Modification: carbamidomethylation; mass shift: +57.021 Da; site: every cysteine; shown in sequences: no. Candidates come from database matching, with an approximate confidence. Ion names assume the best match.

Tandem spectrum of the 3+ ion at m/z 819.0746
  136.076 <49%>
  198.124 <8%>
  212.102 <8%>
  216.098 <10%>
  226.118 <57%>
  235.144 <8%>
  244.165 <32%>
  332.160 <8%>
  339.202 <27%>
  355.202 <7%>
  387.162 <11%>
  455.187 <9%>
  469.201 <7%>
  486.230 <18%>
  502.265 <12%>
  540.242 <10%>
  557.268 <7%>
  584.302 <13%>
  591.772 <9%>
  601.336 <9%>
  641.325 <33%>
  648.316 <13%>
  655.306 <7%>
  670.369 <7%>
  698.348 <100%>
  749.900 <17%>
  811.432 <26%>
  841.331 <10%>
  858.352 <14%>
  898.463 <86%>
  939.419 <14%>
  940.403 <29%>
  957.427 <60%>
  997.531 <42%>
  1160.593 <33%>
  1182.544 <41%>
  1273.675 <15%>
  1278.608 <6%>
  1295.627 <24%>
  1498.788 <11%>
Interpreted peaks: 136.08 imm Y | 198.12 PQ-CO internal | 212.10 PN internal | 216.10 b2+ | 226.12 PQ internal | 244.17 y2+ | 339.20 PQL internal | 355.20 y3-H2O+ | 387.16 b4+ | 469.20 b5-NH3+ | 486.23 b5+ | 502.27 PQLY internal | 540.24 b6-NH3+ | 557.27 b6+ | 584.30 y5+ | 601.34 PQLYV internal | 641.33 y6+ | 698.35 y7+ | 749.90 y14++ | 811.43 y8+ | 841.33 b9-NH3+ | 858.35 b9+ | 898.46 y9+ | 939.42 b10-H2O+ | 940.40 b10-NH3+ | 957.43 b10+ | 997.53 y10+ | 1160.59 y11+ | 1182.54 b12+ | 1273.68 y12+ | 1278.61 b13-NH3+ | 1295.63 b13+ | 1498.79 y14+
ID: NTGNVAGDEVPQLYVSLGGPNEPK - secure, 99%
Mods: none
Error: -0.3 ppm
Matched intensity: 93%
Bond coverage: 15 of 23
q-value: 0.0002
Protein match: Probable beta-glucosidase A (bglA, Q2UUD6)
Precursor neutral mass: 2454.202 Da

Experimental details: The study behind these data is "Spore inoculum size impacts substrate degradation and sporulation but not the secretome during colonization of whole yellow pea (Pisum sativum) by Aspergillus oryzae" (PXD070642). The study covers Lathyrus oleraceus and Aspergillus oryzae RIB40. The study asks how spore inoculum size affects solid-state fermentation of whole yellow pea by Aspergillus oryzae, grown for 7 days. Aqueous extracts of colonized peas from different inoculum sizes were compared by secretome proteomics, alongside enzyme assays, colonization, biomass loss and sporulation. Sample details: material: aqueous extract of colonized pea; time: 7 days; medium: whole yellow pea (solid-state fermentation). Protease for the digest: trypsin. The spectra were recorded on Orbitrap Exploris 480.